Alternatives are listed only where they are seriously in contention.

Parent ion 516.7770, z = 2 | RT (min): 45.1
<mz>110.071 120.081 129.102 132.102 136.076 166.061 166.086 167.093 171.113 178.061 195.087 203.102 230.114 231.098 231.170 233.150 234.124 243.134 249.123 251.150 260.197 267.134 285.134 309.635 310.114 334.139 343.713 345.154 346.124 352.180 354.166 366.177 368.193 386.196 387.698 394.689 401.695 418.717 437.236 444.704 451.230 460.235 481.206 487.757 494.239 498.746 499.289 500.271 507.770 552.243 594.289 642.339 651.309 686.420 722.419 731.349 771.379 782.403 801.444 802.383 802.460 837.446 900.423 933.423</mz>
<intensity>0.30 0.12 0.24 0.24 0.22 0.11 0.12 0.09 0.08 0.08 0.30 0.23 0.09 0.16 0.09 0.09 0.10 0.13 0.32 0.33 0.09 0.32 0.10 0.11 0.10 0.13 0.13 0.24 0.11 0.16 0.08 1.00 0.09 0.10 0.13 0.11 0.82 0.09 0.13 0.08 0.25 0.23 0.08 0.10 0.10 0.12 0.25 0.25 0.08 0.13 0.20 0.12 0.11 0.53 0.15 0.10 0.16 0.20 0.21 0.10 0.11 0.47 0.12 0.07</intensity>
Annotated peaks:
132.102  y1
231.170  y2
782.403  y7
460.235  y8++
251.150  b2
366.177  b3
594.289  b5
731.349  b6
802.383  b7
401.695  b7++
451.230  b8++
507.770  precursor-H2O++
481.206  int(HDEV)
110.071  Imm-H
Putative peptide: LHDEVHAVL (99%)
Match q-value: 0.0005
Source protein: Protein rogdi homolog (ROGDI, Q9GZN7)
Location: 23-31
Organism: Homo sapiens
Order not shown by the fragments: E4-V5

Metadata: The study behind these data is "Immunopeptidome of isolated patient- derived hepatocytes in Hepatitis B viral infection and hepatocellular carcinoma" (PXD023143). In terms of species, the sample is from Homo sapiens. Conditions of this sample: extract: HLA-I bound peptides (immunoprecipitation). These are peptides measured without any protease digest. Instrument and fragmentation method: Orbitrap Fusion Lumos, HCD.